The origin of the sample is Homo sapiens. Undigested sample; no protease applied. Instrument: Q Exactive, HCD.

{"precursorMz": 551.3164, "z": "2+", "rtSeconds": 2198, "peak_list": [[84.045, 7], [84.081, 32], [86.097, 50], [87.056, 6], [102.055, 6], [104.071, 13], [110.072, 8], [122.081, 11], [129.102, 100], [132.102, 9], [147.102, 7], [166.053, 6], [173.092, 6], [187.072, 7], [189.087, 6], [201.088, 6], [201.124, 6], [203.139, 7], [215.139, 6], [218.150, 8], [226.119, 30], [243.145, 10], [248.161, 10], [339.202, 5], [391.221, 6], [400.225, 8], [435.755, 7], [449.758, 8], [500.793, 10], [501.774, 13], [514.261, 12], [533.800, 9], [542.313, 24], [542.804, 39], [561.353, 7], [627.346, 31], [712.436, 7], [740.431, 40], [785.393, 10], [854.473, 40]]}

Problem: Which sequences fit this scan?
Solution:
1. REVEILNKT (confidence 99%)

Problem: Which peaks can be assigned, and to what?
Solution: 84.05 (immonium E-18) | 84.08 (immonium K-17) | 86.10 (immonium L/I) | 87.06 (immonium N) | 102.06 (y1-18) | 243.15 (int(NK)) | 248.16 (y2) | 514.26 (b4) | 542.31 (p-18^2) | 542.80 (p-17^2) | 627.35 (b5) | 712.44 (a6) | 740.43 (b6) | 854.47 (b7)

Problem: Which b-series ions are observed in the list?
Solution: b4, b5, b6 and b7.

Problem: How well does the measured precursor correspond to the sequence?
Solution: Calc. m/z 551.3168, error -0.7 ppm.

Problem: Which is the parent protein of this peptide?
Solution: Rap guanine nucleotide exchange factor 1 (RAPGEF1, Q13905), residues 239 to 247.